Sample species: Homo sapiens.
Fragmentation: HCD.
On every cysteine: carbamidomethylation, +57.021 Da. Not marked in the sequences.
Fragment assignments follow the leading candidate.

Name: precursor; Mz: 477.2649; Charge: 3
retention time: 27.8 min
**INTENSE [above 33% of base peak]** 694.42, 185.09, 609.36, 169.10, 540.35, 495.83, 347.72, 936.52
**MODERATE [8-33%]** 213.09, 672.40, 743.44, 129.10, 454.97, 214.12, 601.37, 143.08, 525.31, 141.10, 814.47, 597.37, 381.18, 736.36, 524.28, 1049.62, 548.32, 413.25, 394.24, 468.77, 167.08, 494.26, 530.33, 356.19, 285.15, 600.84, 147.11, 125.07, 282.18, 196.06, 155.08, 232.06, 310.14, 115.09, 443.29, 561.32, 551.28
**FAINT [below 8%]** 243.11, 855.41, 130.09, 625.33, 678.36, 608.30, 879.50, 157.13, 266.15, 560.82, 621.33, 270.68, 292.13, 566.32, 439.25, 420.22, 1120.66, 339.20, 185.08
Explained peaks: 694.42 -> y7, 185.09 -> a2, 609.36 -> y13++, 169.10 -> internal PA, 540.35 -> y5, 347.72 -> y7++, 936.52 -> y10, 213.09 -> b2, 129.10 -> y1-H2O, 525.31 -> y11++, 141.10 -> internal PA-CO, 597.37 -> y6, 381.18 -> b4, 736.36 -> b8, 524.28 -> internal PAIGGQ, 1049.62 -> y11, 548.32 -> internal PGPPAK, 394.24 -> internal PPAK, 468.77 -> y10++, 494.26 -> b5, 356.19 -> internal IGGQ, 600.84 -> y13-NH3++, 147.11 -> y1, 282.18 -> internal PAI, 155.08 -> internal PG, 310.14 -> b3, 443.29 -> y4, 551.28 -> b6, 243.11 -> internal GGQ, 130.09 -> y1-NH3, 608.30 -> b7, 879.50 -> y9, 266.15 -> internal PPA, 560.82 -> y12++, 270.68 -> y5++, 292.13 -> b3-H2O, 1120.66 -> y12, 339.20 -> y7-NH3++
Assignment: DPPAIGGQPGPPAKK
Conf.: 0.98
Other candidates: none close
Theoretical neutral mass: 1428.7725 Da
Matched intensity: 70%
From protein: Protein Daple (CCDC88C, Q9P219)
Location: 1705-1719
Organism: Homo sapiens
Stretches of unproven order: D1-P2, P12-K14